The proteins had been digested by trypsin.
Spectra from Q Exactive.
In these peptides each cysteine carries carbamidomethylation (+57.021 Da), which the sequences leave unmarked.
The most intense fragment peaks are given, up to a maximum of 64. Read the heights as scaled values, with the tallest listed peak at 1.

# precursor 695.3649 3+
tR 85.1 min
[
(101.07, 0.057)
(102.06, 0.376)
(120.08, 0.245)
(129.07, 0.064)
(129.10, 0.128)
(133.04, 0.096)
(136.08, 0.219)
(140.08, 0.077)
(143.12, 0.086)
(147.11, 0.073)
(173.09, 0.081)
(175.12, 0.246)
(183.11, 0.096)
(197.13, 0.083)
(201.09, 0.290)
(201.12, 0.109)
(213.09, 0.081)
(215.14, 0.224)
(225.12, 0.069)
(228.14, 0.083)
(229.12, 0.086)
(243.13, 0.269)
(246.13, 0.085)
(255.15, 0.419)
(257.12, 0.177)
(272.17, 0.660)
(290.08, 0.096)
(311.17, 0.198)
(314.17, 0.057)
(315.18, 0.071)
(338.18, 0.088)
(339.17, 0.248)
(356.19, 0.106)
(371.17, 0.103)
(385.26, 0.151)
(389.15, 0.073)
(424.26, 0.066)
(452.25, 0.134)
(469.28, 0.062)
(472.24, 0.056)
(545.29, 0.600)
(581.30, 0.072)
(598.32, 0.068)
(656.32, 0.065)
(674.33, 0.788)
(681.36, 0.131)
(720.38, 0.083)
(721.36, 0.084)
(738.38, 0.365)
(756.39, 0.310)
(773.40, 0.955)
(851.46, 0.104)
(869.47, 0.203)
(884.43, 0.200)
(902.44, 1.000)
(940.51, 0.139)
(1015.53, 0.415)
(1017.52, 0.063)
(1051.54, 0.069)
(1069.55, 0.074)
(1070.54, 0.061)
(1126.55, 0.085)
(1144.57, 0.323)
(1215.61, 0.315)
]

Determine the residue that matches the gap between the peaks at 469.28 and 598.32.
They sit 129.04 apart, and that matches glutamate (E) (residue mass 129.04).

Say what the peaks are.
175.12 -> y1 | 272.17 -> y2 | 385.26 -> y3 | 545.29 -> y4 | 674.33 -> y5 | 773.40 -> y6 | 902.44 -> y7 | 1015.53 -> y8 | 1144.57 -> y9 | 1215.61 -> y10 | 257.12 -> b3 | 356.19 -> b4 | 469.28 -> b5 | 598.32 -> b6 | 756.39 -> b8 | 869.47 -> b9 | 940.51 -> b10 | 1069.55 -> b11 | 255.15 -> y2-NH3 | 656.32 -> y5-H2O | 884.43 -> y7-H2O | 1126.55 -> y9-H2O | 338.18 -> b4-H2O | 339.17 -> b4-NH3 | 452.25 -> b5-NH3 | 681.36 -> b7-H2O | 738.38 -> b8-H2O | 851.46 -> b9-H2O | 1051.54 -> b11-H2O | 101.07 -> a1 | 129.07 -> int(GA) | 173.09 -> int(AE-CO) | 201.09 -> int(AE) | 201.12 -> int(EV-CO) | 215.14 -> int(LE-CO) | 225.12 -> int(LE-H2O) | 228.14 -> int(GAV) | 229.12 -> int(EV) | 243.13 -> int(LE) | 290.08 -> int(EC) | 314.17 -> int(IAE) | 389.15 -> int(VEC) | 102.06 -> imm. E | 133.04 -> imm. C(cam)

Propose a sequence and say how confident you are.
QGAVLETGIAELEVECLPR (99%)

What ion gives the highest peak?
What appears at m/z 902.44 is y7, namely the last 7 residues (EVECLPR), charge 1+.

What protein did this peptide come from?
Large ribosomal subunit protein bL25 (rplY, A0AA87TEQ7, Treponema medium), residues 119 to 137.

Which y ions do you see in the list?
y1, y2, y3, y4, y5, y6, y7, y8, y9 and y10.

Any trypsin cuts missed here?
None.